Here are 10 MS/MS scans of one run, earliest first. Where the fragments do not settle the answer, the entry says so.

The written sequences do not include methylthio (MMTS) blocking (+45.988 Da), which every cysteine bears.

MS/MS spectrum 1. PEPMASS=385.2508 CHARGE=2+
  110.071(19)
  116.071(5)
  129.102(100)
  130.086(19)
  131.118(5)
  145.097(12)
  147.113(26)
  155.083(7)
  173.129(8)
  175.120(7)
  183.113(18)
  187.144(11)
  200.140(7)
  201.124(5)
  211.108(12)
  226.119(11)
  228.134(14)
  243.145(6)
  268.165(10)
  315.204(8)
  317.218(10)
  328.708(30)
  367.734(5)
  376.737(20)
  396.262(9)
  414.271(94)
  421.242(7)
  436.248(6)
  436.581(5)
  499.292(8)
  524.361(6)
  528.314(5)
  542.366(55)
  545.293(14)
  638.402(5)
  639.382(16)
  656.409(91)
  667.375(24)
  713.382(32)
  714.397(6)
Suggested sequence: no peptide assigned

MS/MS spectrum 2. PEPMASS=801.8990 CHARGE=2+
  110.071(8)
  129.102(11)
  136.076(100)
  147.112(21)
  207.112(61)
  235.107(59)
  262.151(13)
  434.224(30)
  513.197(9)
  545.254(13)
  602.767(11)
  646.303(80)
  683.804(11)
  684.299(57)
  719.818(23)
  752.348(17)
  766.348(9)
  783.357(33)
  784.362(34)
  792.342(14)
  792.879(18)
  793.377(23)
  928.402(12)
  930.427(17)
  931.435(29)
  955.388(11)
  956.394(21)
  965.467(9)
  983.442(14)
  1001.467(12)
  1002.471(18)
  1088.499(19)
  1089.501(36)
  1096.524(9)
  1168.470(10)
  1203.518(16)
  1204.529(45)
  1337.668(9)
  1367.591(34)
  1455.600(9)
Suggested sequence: QHQLITVTMSSDSR - very likely
Molecular formula: C65H111N21O24S; Theoretical neutral mass: 1601.7832 Da; Bonds covered: 4 of 13; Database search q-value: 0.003; Stretches of unproven order: Q1-H2, Q3-L4, T6-D12, S13-R14
Assigned peaks: {"110.071": "immonium H", "262.151": "y2", "792.879": "prec-H2O 2+", "793.377": "prec-NH3 2+", "983.442": "y9", "1096.524": "y10", "1337.668": "y12"}
Probable second peptide in the scan: YAYDSAFHPDTGEK (2+), giving y1 147.112, b2 235.107, y4 434.224, b4 513.197, y6 646.303, y8 930.427, b8 955.388, y9 1001.467, y10 1088.499

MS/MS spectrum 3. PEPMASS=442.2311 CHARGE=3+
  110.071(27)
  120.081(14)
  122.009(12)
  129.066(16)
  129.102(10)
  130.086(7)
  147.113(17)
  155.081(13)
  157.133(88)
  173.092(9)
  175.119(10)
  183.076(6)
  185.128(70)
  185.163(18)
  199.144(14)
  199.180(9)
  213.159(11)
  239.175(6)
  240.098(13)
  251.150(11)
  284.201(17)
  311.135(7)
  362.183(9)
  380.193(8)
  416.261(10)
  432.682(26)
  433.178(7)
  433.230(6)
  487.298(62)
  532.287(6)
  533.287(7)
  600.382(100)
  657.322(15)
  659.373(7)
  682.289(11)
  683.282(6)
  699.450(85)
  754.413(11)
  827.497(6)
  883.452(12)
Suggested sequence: EQALEDLEHLK - very likely
Molecular formula: C57H93N15O21; Theoretical neutral mass: 1323.6670 Da; Bonds covered: 3 of 10; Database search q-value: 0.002; Stretches of unproven order: E1-L4, D6-L10
Assigned peaks: {"110.071": "immonium H", "129.102": "y1-H2O", "130.086": "y1-NH3", "147.113": "y1", "240.098": "b2-H2O", "311.135": "b3-H2O", "433.230": "y7-H2O 2+", "754.413": "y6", "883.452": "y7"}
Probable second peptide in the scan: ALVLAQIR (2+), giving y1 175.119, b2 185.128, y3 416.261, y4 487.298, y5 600.382, y6 699.450

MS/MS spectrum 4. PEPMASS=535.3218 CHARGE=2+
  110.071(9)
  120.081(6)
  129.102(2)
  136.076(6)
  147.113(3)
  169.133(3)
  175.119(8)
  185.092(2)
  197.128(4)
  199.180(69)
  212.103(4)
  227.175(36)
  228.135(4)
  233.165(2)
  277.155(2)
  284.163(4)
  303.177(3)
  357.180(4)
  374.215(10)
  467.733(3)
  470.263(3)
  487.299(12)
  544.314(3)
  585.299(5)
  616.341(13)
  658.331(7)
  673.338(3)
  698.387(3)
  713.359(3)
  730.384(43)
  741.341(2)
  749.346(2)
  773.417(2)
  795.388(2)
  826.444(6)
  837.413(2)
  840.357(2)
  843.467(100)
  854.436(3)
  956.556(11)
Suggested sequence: IILNELAQR - near certain
Molecular formula: C47H84N14O14; Theoretical neutral mass: 1068.6291 Da; Bonds covered: 8 of 8; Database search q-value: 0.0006; Stretches of unproven order: none
Assigned peaks: {"175.119": "y1", "199.180": "a2", "227.175": "b2", "228.135": "int(LN)", "303.177": "y2", "357.180": "y6-NH3 2+", "374.215": "y3", "470.263": "int(ILNE)", "487.299": "y4", "616.341": "y5", "713.359": "y6-NH3", "730.384": "y6", "826.444": "y7-NH3", "843.467": "y7", "956.556": "y8"}

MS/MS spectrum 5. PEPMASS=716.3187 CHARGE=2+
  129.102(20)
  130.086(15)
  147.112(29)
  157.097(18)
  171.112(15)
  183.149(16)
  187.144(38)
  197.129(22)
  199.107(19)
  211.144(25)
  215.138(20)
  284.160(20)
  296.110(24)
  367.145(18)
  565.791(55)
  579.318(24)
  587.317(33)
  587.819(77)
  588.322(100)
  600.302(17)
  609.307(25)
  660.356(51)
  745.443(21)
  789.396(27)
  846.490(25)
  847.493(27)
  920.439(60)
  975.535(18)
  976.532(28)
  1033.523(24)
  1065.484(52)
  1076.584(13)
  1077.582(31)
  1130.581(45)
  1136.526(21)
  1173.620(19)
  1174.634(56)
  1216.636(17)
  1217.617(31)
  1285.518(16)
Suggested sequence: CTGYRPIIDACK - very likely
Molecular formula: C59H98N16O17S4; Theoretical neutral mass: 1430.6179 Da; Bonds covered: 3 of 11; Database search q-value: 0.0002; Stretches of unproven order: C1-D9
Assigned peaks: {"129.102": "y1-H2O", "130.086": "y1-NH3", "147.112": "y1", "296.110": "y2", "367.145": "y3", "1065.484": "b9", "1136.526": "b10", "1285.518": "b11"}
Probable second peptide in the scan: ITSPLMEPSSIEK (2+), giving b2 215.138, y6 660.356, y7 789.396, y8 920.439, y9 1033.523, y10 1130.581

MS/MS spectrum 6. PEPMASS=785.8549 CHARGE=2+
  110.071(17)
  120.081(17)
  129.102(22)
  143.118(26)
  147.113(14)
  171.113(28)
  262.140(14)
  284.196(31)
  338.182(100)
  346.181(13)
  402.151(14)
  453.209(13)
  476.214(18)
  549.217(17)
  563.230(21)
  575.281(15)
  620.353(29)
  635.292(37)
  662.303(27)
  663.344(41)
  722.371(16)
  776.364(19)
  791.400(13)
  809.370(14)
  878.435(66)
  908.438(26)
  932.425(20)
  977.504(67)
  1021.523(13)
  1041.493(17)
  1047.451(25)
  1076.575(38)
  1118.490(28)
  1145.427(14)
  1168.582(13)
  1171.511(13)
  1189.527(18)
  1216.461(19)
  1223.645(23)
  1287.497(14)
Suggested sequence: AVASASCWEPPGPPR - toss-up
Assigned peaks: {"143.118": "a2", "171.113": "b2", "620.353": "y6", "1171.511": "y10"}

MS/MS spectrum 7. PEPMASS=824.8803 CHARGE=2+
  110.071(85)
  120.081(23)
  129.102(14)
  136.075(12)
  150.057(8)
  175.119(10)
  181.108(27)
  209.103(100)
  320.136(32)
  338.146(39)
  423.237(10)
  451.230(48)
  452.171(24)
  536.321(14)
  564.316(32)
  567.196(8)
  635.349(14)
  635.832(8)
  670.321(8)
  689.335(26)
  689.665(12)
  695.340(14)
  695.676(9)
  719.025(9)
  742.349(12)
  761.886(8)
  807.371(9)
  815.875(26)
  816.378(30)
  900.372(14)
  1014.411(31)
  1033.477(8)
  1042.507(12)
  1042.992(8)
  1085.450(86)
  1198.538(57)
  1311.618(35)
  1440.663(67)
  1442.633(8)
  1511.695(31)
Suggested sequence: HAELIANSFVDQCR - near certain
Molecular formula: C69H109N21O22S2; Theoretical neutral mass: 1647.7497 Da; Bonds covered: 10 of 13; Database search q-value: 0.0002; Stretches of unproven order: S8-V10, Q12-C13
Assigned peaks: {"110.071": "immonium H", "120.081": "immonium F", "175.119": "y1", "181.108": "a2", "209.103": "b2", "320.136": "b3-H2O", "338.146": "b3", "423.237": "a4", "451.230": "b4", "452.171": "y3", "536.321": "a5", "564.316": "b5", "567.196": "y4", "635.349": "b6", "815.875": "prec-H2O 2+", "816.378": "prec-NH3 2+", "900.372": "y7", "1014.411": "y8", "1085.450": "y9", "1198.538": "y10", "1311.618": "y11", "1440.663": "y12", "1511.695": "y13"}

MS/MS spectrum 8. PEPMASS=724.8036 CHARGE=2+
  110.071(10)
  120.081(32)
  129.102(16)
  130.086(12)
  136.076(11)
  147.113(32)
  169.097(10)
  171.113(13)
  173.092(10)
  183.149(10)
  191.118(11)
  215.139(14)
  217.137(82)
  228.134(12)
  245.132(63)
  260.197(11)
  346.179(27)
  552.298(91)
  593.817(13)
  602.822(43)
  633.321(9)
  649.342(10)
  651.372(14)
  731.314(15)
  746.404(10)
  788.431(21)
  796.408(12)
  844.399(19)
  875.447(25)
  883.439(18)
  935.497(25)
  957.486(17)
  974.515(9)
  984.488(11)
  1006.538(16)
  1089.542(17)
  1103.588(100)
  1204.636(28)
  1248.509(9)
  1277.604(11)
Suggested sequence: EACDTSFNVNFR - very likely
Molecular formula: C60H89N17O21S2; Theoretical neutral mass: 1447.5860 Da; Bonds covered: 5 of 11; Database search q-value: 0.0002; Stretches of unproven order: E1-A2, C3-D4, N8-R12
Assigned peaks: {"120.081": "immonium F", "173.092": "a2", "649.342": "y5", "796.408": "y6", "883.439": "y7", "984.488": "y8", "1248.509": "y10"}

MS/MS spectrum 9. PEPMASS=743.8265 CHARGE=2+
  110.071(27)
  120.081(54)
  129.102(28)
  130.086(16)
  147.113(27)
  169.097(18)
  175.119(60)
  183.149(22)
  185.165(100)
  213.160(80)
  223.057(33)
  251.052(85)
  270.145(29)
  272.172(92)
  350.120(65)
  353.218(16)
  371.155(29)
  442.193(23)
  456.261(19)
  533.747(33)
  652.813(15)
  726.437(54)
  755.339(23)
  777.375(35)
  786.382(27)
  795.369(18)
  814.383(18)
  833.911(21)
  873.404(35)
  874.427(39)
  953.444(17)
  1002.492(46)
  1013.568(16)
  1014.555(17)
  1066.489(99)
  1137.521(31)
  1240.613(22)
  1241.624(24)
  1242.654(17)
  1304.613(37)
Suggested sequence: TCVAPDVFAENM(ox)K - very likely
Molecular formula: C62H99N15O21S3; Theoretical neutral mass: 1485.6302 Da; Bonds covered: 5 of 12; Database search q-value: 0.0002; Stretches of unproven order: T1-C2, P5-V7, F8-M12
Assigned peaks: {"120.081": "immonium F", "129.102": "y1-H2O", "130.086": "y1-NH3", "147.113": "y1", "223.057": "a2", "251.052": "b2", "350.120": "b3", "533.747": "y9 2+", "755.339": "y6", "1002.492": "y9-CH4SO", "1066.489": "y9", "1137.521": "y10"}

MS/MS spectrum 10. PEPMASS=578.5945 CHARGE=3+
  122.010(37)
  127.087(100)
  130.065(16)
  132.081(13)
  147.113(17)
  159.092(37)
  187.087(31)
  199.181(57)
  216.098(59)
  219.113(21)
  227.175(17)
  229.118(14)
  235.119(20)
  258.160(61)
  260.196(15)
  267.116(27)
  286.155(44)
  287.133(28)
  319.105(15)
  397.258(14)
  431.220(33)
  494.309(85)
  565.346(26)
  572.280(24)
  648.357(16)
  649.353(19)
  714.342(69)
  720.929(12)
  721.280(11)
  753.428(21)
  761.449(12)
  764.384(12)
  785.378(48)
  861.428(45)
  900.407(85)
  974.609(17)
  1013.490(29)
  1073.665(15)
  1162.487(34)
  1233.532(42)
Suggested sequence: VWSQACLDACAPHLK - near certain
Molecular formula: C74H116N20O20S4; Theoretical neutral mass: 1732.7558 Da; Bonds covered: 12 of 14; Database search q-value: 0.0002; Stretches of unproven order: V1-W2, S3-Q4
Assigned peaks: {"147.113": "y1", "159.092": "immonium W", "216.098": "int(SQ)", "229.118": "int(LD)", "235.119": "int(PH)", "258.160": "a2", "260.196": "y2", "286.155": "b2", "287.133": "int(SQA)", "397.258": "y3", "494.309": "y4", "565.346": "y5", "572.280": "b5", "714.342": "y6", "721.280": "b6", "785.378": "y7", "900.407": "y8", "1013.490": "y9", "1162.487": "y10", "1233.532": "y11"}

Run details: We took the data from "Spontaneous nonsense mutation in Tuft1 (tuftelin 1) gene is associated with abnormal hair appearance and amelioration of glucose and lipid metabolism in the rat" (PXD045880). This sample is of Rattus norvegicus origin. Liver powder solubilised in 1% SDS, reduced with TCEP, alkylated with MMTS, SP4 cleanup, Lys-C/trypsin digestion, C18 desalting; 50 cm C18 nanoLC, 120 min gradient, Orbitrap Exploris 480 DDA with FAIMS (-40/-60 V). Experimental condition: strain: BXH6 recombinant inbred; material: liver; genotype: Tuft1 nonsense mutant. The digestion used trypsin. Run on Orbitrap Exploris 480, fragmented with HCD.